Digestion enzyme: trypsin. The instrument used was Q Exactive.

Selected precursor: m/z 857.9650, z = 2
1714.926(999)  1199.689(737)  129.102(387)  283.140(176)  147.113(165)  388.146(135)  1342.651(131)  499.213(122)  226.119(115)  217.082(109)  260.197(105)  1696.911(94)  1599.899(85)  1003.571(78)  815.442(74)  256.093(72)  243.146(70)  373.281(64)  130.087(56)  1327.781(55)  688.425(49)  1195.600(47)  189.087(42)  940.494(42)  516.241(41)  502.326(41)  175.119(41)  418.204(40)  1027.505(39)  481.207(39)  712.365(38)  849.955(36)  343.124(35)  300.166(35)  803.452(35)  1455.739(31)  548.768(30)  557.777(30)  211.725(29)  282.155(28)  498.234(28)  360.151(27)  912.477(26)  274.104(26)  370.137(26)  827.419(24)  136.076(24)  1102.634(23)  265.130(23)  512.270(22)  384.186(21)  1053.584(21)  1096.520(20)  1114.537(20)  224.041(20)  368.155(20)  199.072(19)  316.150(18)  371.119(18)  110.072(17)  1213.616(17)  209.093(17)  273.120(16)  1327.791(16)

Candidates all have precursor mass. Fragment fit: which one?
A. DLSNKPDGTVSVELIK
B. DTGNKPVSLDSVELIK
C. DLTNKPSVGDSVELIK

Answer: B

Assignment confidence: confident
Ions assigned: 129.102: y1-H2O, 130.087: y1-NH3, 147.113: y1, 189.087: a2, 199.072: b2-H2O, 217.082: b2, 243.146: int. NK, 256.093: b3-H2O, 260.197: y2, 273.120: int. TGN, 274.104: b3, 300.166: int. GNK, 316.150: int. SLD, 360.151: a4, 370.137: b4-H2O, 371.119: b4-NH3, 373.281: y3, 388.146: b4, 498.234: b5-H2O, 499.213: b5-NH3, 502.326: y4, 512.270: int. PVSLD, 516.241: b5, 548.768: b11-H2O(2+), 557.777: b11(2+), 688.425: y6, 712.365: b7, 803.452: y7, 912.477: b9, 1003.571: y9, 1027.505: b10, 1096.520: b11-H2O, 1102.634: y10, 1114.537: b11, 1195.600: b12-H2O, 1199.689: y11, 1213.616: b12, 1327.781: y12, 1342.651: b13, 1455.739: b14, 1599.899: y15, 1714.926: prec